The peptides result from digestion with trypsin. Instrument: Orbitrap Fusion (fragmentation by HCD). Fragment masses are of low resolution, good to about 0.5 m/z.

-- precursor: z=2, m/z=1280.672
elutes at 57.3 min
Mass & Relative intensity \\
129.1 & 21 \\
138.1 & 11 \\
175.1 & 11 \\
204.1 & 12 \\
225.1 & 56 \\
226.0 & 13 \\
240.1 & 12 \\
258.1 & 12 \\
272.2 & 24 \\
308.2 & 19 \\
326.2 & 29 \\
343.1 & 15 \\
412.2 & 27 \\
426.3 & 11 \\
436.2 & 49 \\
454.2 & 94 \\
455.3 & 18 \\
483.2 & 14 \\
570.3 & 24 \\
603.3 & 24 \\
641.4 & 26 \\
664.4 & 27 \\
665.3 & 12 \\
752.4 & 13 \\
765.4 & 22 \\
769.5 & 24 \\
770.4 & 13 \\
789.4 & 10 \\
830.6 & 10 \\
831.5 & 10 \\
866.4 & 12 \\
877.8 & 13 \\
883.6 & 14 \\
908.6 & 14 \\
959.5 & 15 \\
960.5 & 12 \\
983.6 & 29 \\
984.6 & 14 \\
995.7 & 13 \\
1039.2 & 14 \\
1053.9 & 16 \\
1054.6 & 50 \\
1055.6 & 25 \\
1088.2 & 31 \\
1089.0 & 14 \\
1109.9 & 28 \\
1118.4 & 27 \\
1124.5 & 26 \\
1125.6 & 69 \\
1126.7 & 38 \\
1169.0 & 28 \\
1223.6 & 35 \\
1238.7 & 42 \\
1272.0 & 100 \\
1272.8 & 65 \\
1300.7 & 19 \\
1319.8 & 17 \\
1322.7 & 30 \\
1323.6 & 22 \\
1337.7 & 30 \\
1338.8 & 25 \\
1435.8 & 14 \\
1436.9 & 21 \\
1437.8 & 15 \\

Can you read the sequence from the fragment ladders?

Precursor record: m/z 1280.672 | charge 2+ | neutral mass 2559.329 Da.

y ladder as read from the C-terminus, with water plus a proton (19.018) as the base:
y(n) 412.2: +393.2 = a gap, left open
y(n) 483.2: +71.0 = A
y(n) 570.3: +87.1 = S
y(n) 641.4: +71.1 = A
y(n) 769.5: +128.1 = K/Q
y(n) 983.6: +214.1 = a mass that would fit D + V, or L/I + T
y(n) 1054.6: +71.0 = A
y(n) 1125.6: +71.0 = A
y(n) 1238.7: +113.1 = L/I
y(n) 1337.7: +99.0 = V
y(n) 1436.9: +99.2 = V
From the last y ion up to MH+: 1123.4 = a gap, left open

b series, read from the N-terminus, beginning at a proton (1.007):
b2 225.1: +224.1 = a mass that would fit H + S
b3 326.2: +101.1 = T
b4 454.2: +128.0 = K/Q
b6 664.4: +210.2 = a mass that would fit L/I + P
b7 765.4: +101.0 = T
b8 866.4: +101.0 = T
b10 1124.5: +258.1 = a mass that would fit E + E
b11 1223.6: +99.1 = V
b12 1322.7: +99.1 = V
b13 1435.8: +113.1 = L/I

Result: (224.1 Da)T(K/Q)(210.2 Da)TT(258.1 Da)VVLAA(214.1 Da)(K/Q)ASA(393.2 Da), incomplete where a mass is shown. Each L may be isoleucine.

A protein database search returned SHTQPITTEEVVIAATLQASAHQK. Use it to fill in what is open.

224.1: SH, 224.091 by calculation
210.2: PI, 210.137 by calculation
258.1: EE, 258.085 by calculation
214.1: TL, 214.132 by calculation
393.2: HQK, 393.212 by calculation
The peptide's calculated mass is 2559.329 Da.

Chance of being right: 99%
Fragment matches:
- y1-H2O, 129.1
- b2, 225.1
- y2-NH3, 258.1
- b3-H2O, 308.2
- b3, 326.2
- y3, 412.2
- a4, 426.3
- b4-H2O, 436.2
- b4, 454.2
- b4 isotope, 455.3
- y4, 483.2
- y5, 570.3
- y6, 641.4
- b6, 664.4
- b6 isotope, 665.3
- y7-NH3, 752.4
- b7, 765.4
- y7, 769.5
- y7 isotope, 770.4
- b15^2+, 789.4
- b8, 866.4
- y9, 983.6
- y9 isotope, 984.6
- y10, 1054.6
- y10 isotope, 1055.6
- y21^2+, 1118.4
- b10, 1124.5
- y11, 1125.6
- y11 isotope, 1126.7
- b11, 1223.6
- y12, 1238.7
- prec-H2O^2+, 1272.0
- b12, 1322.7
- b12 isotope, 1323.6
- y13, 1337.7
- y13 isotope, 1338.8
- b13, 1435.8
- y14, 1436.9
- y14 isotope, 1437.8